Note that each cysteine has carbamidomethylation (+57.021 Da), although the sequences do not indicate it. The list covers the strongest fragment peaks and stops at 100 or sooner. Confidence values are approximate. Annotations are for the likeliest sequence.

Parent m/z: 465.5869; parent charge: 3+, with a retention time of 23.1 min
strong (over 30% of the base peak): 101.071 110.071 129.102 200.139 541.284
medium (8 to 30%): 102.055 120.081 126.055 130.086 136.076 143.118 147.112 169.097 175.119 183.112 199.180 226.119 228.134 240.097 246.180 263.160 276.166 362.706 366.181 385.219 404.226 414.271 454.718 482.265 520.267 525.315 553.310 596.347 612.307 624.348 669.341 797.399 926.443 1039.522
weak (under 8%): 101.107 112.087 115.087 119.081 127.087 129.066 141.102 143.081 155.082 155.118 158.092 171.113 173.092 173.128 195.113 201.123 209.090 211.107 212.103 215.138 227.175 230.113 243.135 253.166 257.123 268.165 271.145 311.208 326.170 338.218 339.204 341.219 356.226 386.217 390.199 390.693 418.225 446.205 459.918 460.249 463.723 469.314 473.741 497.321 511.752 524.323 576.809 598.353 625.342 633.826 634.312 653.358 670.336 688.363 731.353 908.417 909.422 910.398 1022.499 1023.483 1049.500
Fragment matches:
175.12 y1
276.17 y2
404.23 y3
541.28 y4
271.15 y4++
669.34 y5
797.40 y6
926.44 y7
463.72 y7++
1039.52 y8
520.27 y8++
576.81 y9++
633.83 y10++
356.23 b3
469.31 b4
598.35 b5
158.09 y1-NH3
386.22 y3-H2O
326.17 y5-H2O++
390.20 y6-H2O++
390.69 y6-NH3++
909.42 y7-NH3
454.72 y7-H2O++
1022.50 y8-NH3
511.75 y8-NH3++
226.12 b2-NH3
338.22 b3-H2O
339.20 b3-NH3
101.11 a1
341.22 int(NIL)
101.07 imm Q
102.06 imm E
110.07 imm H
112.09 imm R-NH3
Suggested sequence: KNILEQQHQTR
ID confidence: 90%
Alternative assignments: none found
PTMs: none; Calculated mass: 1393.7426 Da; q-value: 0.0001; Species: Phaeocystis antarctica; Order not fixed by the main ion series: none

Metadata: Organism: Phaeocystis antarctica. Cleaved with trypsin. MS instrument: Q Exactive.